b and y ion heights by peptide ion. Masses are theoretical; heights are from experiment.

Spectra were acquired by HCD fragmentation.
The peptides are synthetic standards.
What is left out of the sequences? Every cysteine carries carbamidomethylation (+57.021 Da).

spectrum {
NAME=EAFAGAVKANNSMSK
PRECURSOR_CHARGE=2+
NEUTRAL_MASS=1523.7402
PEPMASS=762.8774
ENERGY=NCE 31
(1378.642,39) (b14)
(1324.668,106) (y13)
(1291.610,60) (b13)
(1177.599,470) (y12)
(1160.569,115) (b12)
(1106.562,1000) (y11)
(1073.537,57) (b11)
(1049.541,300) (y10)
(978.504,724) (y9)
(959.495,33) (b10)
(879.435,988) (y8)
(845.452,83) (b9)
(774.414,27) (b8)
(751.340,809) (y7)
(698.356,243) (y14^2)
(680.303,334) (y6)
(662.838,768) (y13^2)
(646.320,262) (b7)
(646.309,262) (b13^2)
(589.303,595) (y12^2)
(580.788,94) (b12^2)
(566.260,132) (y5)
(553.785,411) (y11^2)
(547.251,441) (b6)
(525.274,81) (y10^2)
(489.755,50) (y9^2)
(476.214,143) (b5)
(452.217,117) (y4)
(440.221,70) (y8^2)
(419.193,119) (b4)
(365.185,232) (y3)
(348.155,685) (b3)
(234.145,760) (y2)
(201.087,955) (b2)
(147.113,269) (y1)
}

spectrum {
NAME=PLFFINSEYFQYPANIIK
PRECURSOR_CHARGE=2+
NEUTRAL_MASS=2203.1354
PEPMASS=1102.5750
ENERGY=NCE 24
(1846.937,59) (y15)
(1699.869,130) (y14)
(1586.785,431) (y13)
(1549.736,203) (b12)
(1472.742,276) (y12)
(1386.673,282) (b11)
(1385.710,183) (y11)
(1258.614,96) (b10)
(1256.667,313) (y10)
(1111.546,153) (b9)
(1093.604,471) (y9)
(997.507,54) (y16^2)
(948.483,159) (b8)
(946.536,224) (y8)
(818.477,397) (y7)
(732.408,161) (b6)
(655.414,1000) (y6)
(618.365,361) (b5)
(558.361,52) (y5)
(505.281,522) (b4)
(487.324,73) (y4)
(373.281,68) (y3)
(358.213,450) (b3)
(260.197,168) (y2)
(211.144,315) (b2)
(147.113,64) (y1)
}

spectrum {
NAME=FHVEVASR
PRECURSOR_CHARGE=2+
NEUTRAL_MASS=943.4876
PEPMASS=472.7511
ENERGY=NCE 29
(797.426,22) (y7)
(683.351,5) (b6)
(660.367,1000) (y6)
(561.299,421) (y5)
(513.246,27) (b4)
(432.257,108) (y4)
(399.217,579) (y7^2)
(384.203,162) (b3)
(333.188,44) (y3)
(285.135,729) (b2)
(262.151,17) (y2)
(175.119,42) (y1)
}

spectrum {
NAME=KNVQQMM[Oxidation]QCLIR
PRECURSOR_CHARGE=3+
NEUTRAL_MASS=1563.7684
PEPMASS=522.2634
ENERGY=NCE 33
(1164.496,10) (b9)
(1095.511,21) (y8)
(1004.465,20) (b8)
(967.452,84) (y7)
(876.407,69) (b7)
(836.412,324) (y6)
(729.371,261) (b6)
(689.376,1000) (y5)
(598.331,571) (b5)
(582.752,11) (b9^2)
(561.318,723) (y4)
(502.736,13) (b8^2)
(484.230,80) (y7^2)
(470.272,180) (b4)
(438.707,53) (b7^2)
(418.710,76) (y6^2)
(401.287,415) (y3)
(365.189,49) (b6^2)
(345.192,14) (y5^2)
(342.214,163) (b3)
(299.669,137) (b5^2)
(288.203,283) (y2)
(281.163,34) (y4^2)
(243.145,44) (b2)
(235.640,63) (b4^2)
(175.119,430) (y1)
}

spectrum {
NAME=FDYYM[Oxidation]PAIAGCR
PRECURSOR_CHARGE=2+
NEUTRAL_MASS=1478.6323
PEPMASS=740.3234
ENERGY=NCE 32
(1217.544,18) (y10)
(1054.481,49) (y9)
(891.418,110) (y8)
(744.382,1000) (y7)
(736.265,20) (b5)
(647.329,53) (y6)
(576.292,64) (y5)
(463.208,176) (y4)
(446.212,17) (y8^2)
(426.166,180) (b3)
(392.171,58) (y3)
(263.103,120) (b2)
(175.119,60) (y1)
}

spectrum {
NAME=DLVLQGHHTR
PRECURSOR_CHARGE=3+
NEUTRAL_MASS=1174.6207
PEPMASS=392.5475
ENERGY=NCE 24
(848.449,17) (y7)
(735.365,187) (y6)
(607.306,289) (y5)
(550.284,53) (y4)
(530.804,8) (y9^2)
(474.262,1000) (y8^2)
(441.271,4) (b4)
(424.728,880) (y7^2)
(413.226,98) (y3)
(368.186,191) (y6^2)
(328.187,45) (b3)
(304.157,78) (y5^2)
(276.167,58) (y2)
(275.646,30) (y4^2)
(229.118,353) (b2)
(207.116,5) (y3^2)
(175.119,32) (y1)
}

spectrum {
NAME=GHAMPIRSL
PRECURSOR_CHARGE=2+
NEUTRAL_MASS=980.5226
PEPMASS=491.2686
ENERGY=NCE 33
(787.449,1000) (y7)
(716.412,462) (y6)
(607.302,6) (b6)
(585.372,669) (y5)
(494.218,6) (b5)
(488.319,19) (y4)
(462.758,99) (y8^2)
(425.721,7) (b8^2)
(397.165,62) (b4)
(382.205,10) (b7^2)
(375.235,36) (y3)
(293.190,3) (y5^2)
(266.125,604) (b3)
(219.134,15) (y2)
(195.088,928) (b2)
(132.102,9) (y1)
(110.071,60) (Imm-H)
}

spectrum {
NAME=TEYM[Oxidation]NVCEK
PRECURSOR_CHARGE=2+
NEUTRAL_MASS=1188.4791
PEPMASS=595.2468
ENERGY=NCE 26
(1088.439,33) (y8)
(959.396,1000) (y7)
(796.333,382) (y6)
(754.308,43) (b6)
(649.297,326) (y5)
(544.723,35) (y8^2)
(541.196,67) (b4)
(535.254,94) (y4)
(480.202,682) (y7^2)
(436.186,251) (y3)
(394.161,93) (b3)
(276.155,67) (y2)
(231.098,689) (b2)
(147.113,101) (y1)
}

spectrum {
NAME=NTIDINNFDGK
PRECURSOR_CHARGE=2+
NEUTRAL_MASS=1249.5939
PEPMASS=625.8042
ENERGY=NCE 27
(1136.558,25) (y10)
(1035.510,607) (y9)
(922.427,1000) (y8)
(807.400,241) (y7)
(694.315,286) (y6)
(580.273,50) (y5)
(557.293,16) (b5)
(518.259,19) (y9^2)
(466.230,53) (y4)
(444.209,83) (b4)
(329.182,62) (b3)
(319.161,61) (y3)
(216.098,412) (b2)
(204.134,108) (y2)
(147.113,17) (y1)
}

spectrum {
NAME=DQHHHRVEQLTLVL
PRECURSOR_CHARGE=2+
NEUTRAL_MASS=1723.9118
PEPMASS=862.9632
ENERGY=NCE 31
(1344.775,76) (y11)
(1280.624,67) (b10)
(1207.716,115) (y10)
(1070.657,34) (y9)
(1039.482,112) (b8)
(811.371,30) (b6)
(805.450,24) (y13^2)
(797.416,691) (b13^2)
(747.882,939) (b12^2)
(741.420,29) (y12^2)
(691.340,1000) (b11^2)
(655.270,77) (b5)
(640.816,519) (b10^2)
(584.274,474) (b9^2)
(520.244,78) (b8^2)
(518.211,142) (b4)
(381.152,182) (b3)
(231.170,81) (y2)
}

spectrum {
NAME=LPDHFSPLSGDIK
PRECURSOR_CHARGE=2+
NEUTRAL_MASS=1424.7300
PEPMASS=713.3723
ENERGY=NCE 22
(1279.632,275) (b12)
(1215.600,169) (y11)
(1166.548,783) (b11)
(1100.573,133) (y10)
(994.499,43) (b9)
(963.515,333) (y9)
(907.467,70) (b8)
(816.446,430) (y8)
(729.414,240) (y7)
(697.330,175) (b6)
(656.830,1000) (y12^2)
(610.298,254) (b5)
(608.304,389) (y11^2)
(583.777,192) (b11^2)
(550.790,553) (y10^2)
(519.277,81) (y5)
(463.230,163) (b4)
(326.171,93) (b3)
(260.197,677) (y2)
(211.144,37) (b2)
(147.113,224) (y1)
}